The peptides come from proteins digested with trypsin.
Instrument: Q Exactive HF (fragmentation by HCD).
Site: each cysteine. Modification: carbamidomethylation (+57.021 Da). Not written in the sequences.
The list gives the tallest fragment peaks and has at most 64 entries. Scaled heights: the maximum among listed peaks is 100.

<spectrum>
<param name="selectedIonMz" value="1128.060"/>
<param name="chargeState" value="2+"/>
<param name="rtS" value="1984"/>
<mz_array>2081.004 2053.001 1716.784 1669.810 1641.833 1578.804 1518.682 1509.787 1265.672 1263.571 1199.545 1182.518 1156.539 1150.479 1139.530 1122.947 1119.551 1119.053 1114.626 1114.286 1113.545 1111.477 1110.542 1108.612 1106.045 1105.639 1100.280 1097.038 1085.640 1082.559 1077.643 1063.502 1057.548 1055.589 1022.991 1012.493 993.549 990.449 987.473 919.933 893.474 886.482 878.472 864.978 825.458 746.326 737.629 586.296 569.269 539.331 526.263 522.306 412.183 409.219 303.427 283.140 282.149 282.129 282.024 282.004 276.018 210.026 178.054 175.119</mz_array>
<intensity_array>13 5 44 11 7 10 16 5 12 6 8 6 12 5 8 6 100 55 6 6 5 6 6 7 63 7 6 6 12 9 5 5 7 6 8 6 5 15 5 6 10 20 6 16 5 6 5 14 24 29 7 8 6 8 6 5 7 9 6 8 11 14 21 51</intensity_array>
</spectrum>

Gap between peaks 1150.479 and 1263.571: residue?
gap=113.092; residue=leucine or isoleucine (L/I); residue mass=113.084

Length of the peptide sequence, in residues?
20 residues.

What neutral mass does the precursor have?
The value is 2254.105 Da, the product of (m/z − 1.00728) and 2.

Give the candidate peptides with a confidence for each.
LPATRPTPSALCPFCPGQER, confident, 99%

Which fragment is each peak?
y1+ at 175.12; PGQ internal at 283.14; PGQE internal at 412.18; b5-NH3+ at 522.31; b5+ at 539.33; y5-NH3+ at 569.27; y5+ at 586.30; y6+ at 746.33; y17++ at 987.47; y8+ at 990.45; y18++ at 1022.99; a11+ at 1077.64; b11+ at 1105.64; precursor-H2O++ at 1119.05; precursor-NH3++ at 1119.55; y9+ at 1150.48; y10+ at 1263.57; b12+ at 1265.67; b14+ at 1509.79; y13+ at 1518.68; a15+ at 1641.83; b15+ at 1669.81; y15+ at 1716.78; a19+ at 2053.00; b19+ at 2081.00

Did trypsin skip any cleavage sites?
None were missed.